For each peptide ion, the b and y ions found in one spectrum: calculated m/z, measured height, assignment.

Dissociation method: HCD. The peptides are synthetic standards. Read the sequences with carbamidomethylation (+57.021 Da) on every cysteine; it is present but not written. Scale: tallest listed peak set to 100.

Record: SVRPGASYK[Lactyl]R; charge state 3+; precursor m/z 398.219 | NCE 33
850.442: 20 y7
753.389: 19 y6
696.367: 11 y5
655.352: 14 b7
625.330: 60 y4
568.320: 36 b6
553.309: 27 y9^2+
538.298: 66 y3
509.769: 28 b9^2+
503.775: 80 y8^2+
497.283: 65 b5
425.725: 6 y7^2+
375.235: 94 y2
343.209: 31 b3
269.653: 12 y3^2+
187.108: 19 b2
175.119: 100 y1
172.108: 6 b3^2+

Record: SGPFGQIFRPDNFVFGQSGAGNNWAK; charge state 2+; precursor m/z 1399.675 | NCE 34
1894.923: 11 b17
1709.844: 22 b15
1596.755: 17 y15
1562.775: 34 b14
1463.707: 17 b13
1316.638: 15 b12
1236.576: 11 y12
1205.588: 8 y22^2+
1202.595: 100 b11
1089.507: 20 y11
990.516: 60 b9
904.427: 24 y9
817.395: 33 y8
760.374: 16 y7
689.337: 33 y6
687.346: 13 b7
632.315: 10 y5
574.262: 21 b6
518.272: 36 y4
404.229: 54 y3
242.114: 28 b3
218.150: 32 y2
147.113: 20 y1

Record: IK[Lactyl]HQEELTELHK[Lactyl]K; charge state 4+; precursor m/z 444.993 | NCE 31
1180.584: 5 b9
950.494: 3 b7
940.546: 6 y7
837.410: 31 b6
827.462: 41 y6
732.378: 8 y11^2+
726.414: 25 y5
708.367: 10 b5
663.849: 6 y10^2+
599.819: 5 y9^2+
597.372: 26 y4
590.796: 6 b9^2+
579.325: 9 b4
555.293: 100 y12^3+
544.286: 6 b12^3+
535.298: 10 y8^2+
488.588: 6 y11^3+
484.288: 99 y3
475.751: 4 b7^2+
470.777: 10 y7^2+
451.266: 41 b3
442.902: 7 y10^3+
419.209: 6 b6^2+
414.235: 39 y6^2+
400.215: 15 y9^3+
363.711: 10 y5^2+
357.201: 8 y8^3+
354.687: 27 b5^2+
347.229: 71 y2
314.207: 46 b2
299.190: 50 y4^2+
290.166: 26 b4^2+
242.648: 56 y3^2+
226.137: 27 b3^2+
147.113: 64 y1

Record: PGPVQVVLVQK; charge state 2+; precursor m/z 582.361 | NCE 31
1066.662: 51 y10
1017.609: 10 b10
1009.640: 25 y9
912.588: 32 y8
889.551: 46 b9
813.519: 94 y7
790.482: 70 b8
685.461: 66 y6
677.398: 60 b7
586.392: 57 y5
578.330: 53 b6
533.835: 28 y10^2+
505.324: 100 y9^2+
487.324: 60 y4
479.261: 29 b5
456.797: 6 y8^2+
407.263: 2 y7^2+
374.240: 48 y3
351.203: 47 b4
293.700: 1 y5^2+
275.171: 65 y2
252.134: 23 b3
155.081: 91 b2
147.113: 82 y1

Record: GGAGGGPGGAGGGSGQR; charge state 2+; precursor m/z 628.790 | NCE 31
1071.493: 14 y14
1014.471: 11 y13
957.450: 20 y12
900.428: 76 y11
803.375: 32 y10
746.354: 43 y9
696.306: 3 b11
689.333: 25 y8
639.284: 4 b10
618.295: 66 y7
571.768: 10 y15^2+
561.274: 26 y6
536.250: 10 y14^2+
511.226: 5 b8
507.739: 11 y13^2+
504.252: 15 y5
479.228: 27 y12^2+
454.204: 10 b7
450.718: 100 y11^2+
447.231: 4 y4
360.199: 5 y3
357.152: 14 b6
303.178: 4 y2
300.130: 10 b5
243.109: 16 b4
186.087: 17 b3
175.119: 81 y1
115.050: 8 b2

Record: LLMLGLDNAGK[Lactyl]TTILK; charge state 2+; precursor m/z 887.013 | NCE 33
1546.851: 10 y14
1415.810: 23 y13
1302.726: 79 y12
1245.705: 17 y11
1132.621: 48 y10
1017.594: 22 y9
903.551: 16 y8
832.514: 35 y7
775.492: 6 y6
708.409: 3 y13^2+
575.376: 20 y5
528.321: 7 b5
474.329: 10 y4
471.300: 3 b4
373.281: 7 y3
358.216: 32 b3
260.197: 16 y2
227.175: 100 b2
147.113: 13 y1

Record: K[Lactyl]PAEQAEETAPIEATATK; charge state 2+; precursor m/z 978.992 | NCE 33
1659.807: 15 y16
1588.770: 23 y15
1459.728: 18 y14
1331.669: 48 y13
1260.632: 48 y12
1131.589: 28 y11
1127.521: 34 b10
1056.484: 10 b9
1002.547: 30 y10
955.437: 19 b8
901.499: 34 y9
878.934: 25 y17^2+
830.462: 86 y8
826.394: 17 b7
697.352: 18 b6
626.314: 20 b5
620.325: 21 y6
564.264: 12 b10^2+
498.256: 42 b4
491.282: 35 y5
420.245: 40 y4
369.213: 100 b3
319.198: 22 y3
298.176: 25 b2
248.160: 37 y2
147.113: 23 y1